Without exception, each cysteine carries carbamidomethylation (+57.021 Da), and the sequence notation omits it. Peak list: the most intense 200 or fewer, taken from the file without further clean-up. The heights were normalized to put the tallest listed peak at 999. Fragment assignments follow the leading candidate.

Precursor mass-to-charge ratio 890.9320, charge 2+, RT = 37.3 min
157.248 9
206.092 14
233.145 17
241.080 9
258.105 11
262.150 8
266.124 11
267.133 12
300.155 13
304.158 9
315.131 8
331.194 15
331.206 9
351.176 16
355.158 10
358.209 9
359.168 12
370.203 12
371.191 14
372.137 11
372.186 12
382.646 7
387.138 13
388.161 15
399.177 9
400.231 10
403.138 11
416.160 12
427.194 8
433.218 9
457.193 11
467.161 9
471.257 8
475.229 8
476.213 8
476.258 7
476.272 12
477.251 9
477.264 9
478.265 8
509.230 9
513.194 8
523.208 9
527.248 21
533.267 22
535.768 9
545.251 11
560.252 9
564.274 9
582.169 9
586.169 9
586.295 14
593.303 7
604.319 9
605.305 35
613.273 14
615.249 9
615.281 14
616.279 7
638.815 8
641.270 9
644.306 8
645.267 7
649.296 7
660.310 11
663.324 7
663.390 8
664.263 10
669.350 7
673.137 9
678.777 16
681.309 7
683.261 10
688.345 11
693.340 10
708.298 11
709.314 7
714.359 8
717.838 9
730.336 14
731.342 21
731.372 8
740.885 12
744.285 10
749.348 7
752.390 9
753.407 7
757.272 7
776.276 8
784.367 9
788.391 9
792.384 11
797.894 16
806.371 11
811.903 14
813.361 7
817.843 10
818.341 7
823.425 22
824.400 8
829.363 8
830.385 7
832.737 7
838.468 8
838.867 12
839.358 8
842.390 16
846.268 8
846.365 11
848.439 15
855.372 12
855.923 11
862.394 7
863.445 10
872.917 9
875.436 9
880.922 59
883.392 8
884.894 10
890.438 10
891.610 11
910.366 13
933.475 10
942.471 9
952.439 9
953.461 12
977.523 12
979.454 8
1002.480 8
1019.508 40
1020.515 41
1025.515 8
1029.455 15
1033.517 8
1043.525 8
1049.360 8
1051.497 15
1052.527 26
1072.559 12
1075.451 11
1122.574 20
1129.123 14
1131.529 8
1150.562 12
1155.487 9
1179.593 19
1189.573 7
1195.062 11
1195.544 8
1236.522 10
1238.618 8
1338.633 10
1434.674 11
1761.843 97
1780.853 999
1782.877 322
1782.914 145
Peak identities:
mz,ion
427.194,b4-NH3
476.272,y4
527.248,b5-H2O
545.251,b5
605.305,y5
644.306,b13-H2O++
730.336,b8
752.390,y6
806.371,y7-NH3
823.425,y7
1033.517,y9-H2O
1122.574,y10
1179.593,y11
Top candidate: AKDETGGAVEAFELMGR - fairly high, 90%
Formula: C75H121N21O27S
Theoretical neutral mass: 1779.8461 Da
Protein: FAD/FMN-containing dehydrogenase (CCNA_03500, A0A0H3CD86)
Protein positions: 242-258
Protein's organism: Caulobacter vibrioides
Observed mass: 1779.849 Da
Residues the ladder does not order: A1-T5, V9-E10, L14-R17

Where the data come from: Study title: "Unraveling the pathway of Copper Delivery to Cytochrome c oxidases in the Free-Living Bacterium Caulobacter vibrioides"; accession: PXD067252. The origin of the sample is Caulobacter vibrioides NA1000. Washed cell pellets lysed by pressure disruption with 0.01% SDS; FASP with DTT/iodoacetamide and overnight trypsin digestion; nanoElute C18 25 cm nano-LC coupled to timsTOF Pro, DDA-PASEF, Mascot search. Enzyme used for proteolysis: trypsin. Spectra from timsTOF Pro.